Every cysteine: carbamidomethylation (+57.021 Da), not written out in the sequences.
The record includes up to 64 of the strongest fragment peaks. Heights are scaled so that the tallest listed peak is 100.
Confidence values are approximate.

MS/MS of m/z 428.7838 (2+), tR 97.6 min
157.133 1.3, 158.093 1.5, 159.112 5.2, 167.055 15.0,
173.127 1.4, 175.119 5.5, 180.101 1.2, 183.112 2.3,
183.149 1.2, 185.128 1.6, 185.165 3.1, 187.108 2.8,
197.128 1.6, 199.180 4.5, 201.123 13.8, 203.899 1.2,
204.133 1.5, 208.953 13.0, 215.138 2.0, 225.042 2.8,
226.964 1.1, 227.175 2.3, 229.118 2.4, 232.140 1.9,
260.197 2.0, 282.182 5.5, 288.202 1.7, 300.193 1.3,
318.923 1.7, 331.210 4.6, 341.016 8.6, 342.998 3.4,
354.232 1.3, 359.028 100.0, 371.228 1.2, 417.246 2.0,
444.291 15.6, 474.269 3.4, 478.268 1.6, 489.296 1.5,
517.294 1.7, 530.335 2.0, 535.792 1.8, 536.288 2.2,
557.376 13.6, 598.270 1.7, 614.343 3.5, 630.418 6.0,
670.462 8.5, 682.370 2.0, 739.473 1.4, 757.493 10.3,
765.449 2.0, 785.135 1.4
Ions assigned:
158.093,y1-NH3+
159.112,a2+
175.119,y1+
187.108,b2+
232.140,y2+
282.182,b3-H2O+
300.193,b3+
331.210,y3+
444.291,y4+
557.376,y5+
670.462,y6+
739.473,y7-H2O+
757.493,y7+
Best hit: VSLILVGR
ID confidence: almost certain
Modifications: none
Elemental formula: C39H73N11O10
Theoretical neutral mass: 855.5542 Da
Explained intensity: 26%
Backbone bonds with an ion: 7 of 7
Protein match: ATP synthase gamma chain (atpG, O67829)
Measured neutral mass: 855.553 Da
Order not shown by the fragments: none

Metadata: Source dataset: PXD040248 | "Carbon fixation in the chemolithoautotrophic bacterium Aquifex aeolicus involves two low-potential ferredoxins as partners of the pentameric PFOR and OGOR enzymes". The sample was obtained from Aquifex aeolicus. Sample details: strain: VF5; material: cells; medium: SME mineral medium with thiosulfate under H2/CO2; time: late exponential phase; extract: total protein extract (5% SDS), S-Trap digestion. The protease here was trypsin. Setup: Q Exactive, HCD.